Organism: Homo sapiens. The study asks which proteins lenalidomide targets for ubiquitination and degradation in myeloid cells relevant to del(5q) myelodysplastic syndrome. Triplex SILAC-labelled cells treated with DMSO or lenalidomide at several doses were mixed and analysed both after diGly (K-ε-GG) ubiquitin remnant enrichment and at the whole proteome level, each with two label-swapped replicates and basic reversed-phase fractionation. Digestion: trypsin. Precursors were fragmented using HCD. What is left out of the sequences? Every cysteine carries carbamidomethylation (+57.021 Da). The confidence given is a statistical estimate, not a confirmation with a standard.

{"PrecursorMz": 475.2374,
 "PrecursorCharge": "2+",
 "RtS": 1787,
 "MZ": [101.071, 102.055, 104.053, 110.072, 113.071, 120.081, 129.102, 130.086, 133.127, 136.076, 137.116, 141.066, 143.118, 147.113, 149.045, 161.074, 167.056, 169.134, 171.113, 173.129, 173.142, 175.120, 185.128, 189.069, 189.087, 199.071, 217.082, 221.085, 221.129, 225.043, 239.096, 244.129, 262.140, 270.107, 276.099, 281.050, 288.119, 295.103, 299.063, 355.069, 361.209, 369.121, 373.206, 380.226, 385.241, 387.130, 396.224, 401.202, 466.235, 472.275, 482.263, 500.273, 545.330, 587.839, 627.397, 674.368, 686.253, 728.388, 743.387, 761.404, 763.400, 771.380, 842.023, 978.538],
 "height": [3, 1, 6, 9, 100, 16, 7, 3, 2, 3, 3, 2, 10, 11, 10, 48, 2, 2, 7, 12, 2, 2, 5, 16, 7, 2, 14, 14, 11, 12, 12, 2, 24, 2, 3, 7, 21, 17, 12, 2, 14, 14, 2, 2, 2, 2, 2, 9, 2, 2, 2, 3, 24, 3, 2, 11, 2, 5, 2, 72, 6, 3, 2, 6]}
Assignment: GMSEALVDK (prob. 0.99)
Modifications: none
Chemical formula: C39H68N10O15S
Monoisotopic mass: 948.4586 Da
Error: +1.7 ppm
Cleavages seen: 6 of 8
Organism: Homo sapiens
Residues the ladder does not order: G1-M2, A5-L6
Fragment assignments:
| m/z | ion |
|---|---|
| 102.055 | imm. E |
| 104.053 | imm. M |
| 129.102 | y1-H2O |
| 130.086 | y1-NH3 |
| 147.113 | y1 |
| 161.074 | a2 |
| 189.069 | b2 |
| 244.129 | y2-H2O |
| 262.140 | y2 |
| 270.107 | SEA-H2O internal |
| 276.099 | b3 |
| 288.119 | SEA internal |
| 361.209 | y3 |
| 387.130 | b4-H2O |
| 401.202 | SEAL internal |
| 466.235 | precursor-H2O++ |
| 545.330 | y5 |
| 674.368 | y6 |
| 743.387 | y7-H2O |
| 761.404 | y7 |